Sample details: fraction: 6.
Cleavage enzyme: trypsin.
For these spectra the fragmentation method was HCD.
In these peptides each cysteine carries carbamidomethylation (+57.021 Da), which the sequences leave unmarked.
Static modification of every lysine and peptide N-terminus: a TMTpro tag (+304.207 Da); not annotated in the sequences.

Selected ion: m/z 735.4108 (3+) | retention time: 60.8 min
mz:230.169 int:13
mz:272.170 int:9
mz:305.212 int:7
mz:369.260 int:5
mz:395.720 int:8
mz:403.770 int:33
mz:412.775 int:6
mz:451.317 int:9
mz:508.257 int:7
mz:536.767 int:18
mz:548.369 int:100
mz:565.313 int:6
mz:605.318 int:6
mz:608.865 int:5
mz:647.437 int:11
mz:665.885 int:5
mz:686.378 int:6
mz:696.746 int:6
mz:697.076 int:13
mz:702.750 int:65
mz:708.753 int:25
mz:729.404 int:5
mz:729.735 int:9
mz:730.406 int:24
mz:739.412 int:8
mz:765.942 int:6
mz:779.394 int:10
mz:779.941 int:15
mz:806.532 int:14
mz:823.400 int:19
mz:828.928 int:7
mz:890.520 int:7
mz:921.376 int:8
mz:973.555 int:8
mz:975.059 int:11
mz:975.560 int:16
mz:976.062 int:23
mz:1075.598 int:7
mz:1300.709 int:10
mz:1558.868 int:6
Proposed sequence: KS(+79.97)PQGQNEVPK (99%)
Formula: C75[13C]21H162N19[15N]6O30P
Monoisotopic mass: 2203.2184 Da
Error: -3.5 ppm
Share of listed intensity explained: 62%
Bond coverage: 7 of 10
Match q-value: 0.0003
Measured neutral mass: 2203.211 Da
Residues the ladder does not order: P3-Q4, G5-Q6, N7-E8
Ion assignments:
- 305.212: intact tag
- 369.260: b1^2
- 403.770: b2-H3PO4^2
- 451.317: y1
- 548.369: y2
- 565.313: b4^2
- 608.865: b6-H3PO4^2
- 647.437: y3
- 665.885: b7-H3PO4^2
- 702.750: p-H3PO4^3
- 729.404: p-H2O^3
- 729.735: p-NH3^3
- 730.406: b8-H3PO4^2
- 779.394: b8^2
- 779.941: b9-H3PO4^2
- 806.532: b2-H3PO4
- 828.928: b9^2
- 890.520: y5
- 1075.598: y7
- 1300.709: y9
- 1558.868: b9-H3PO4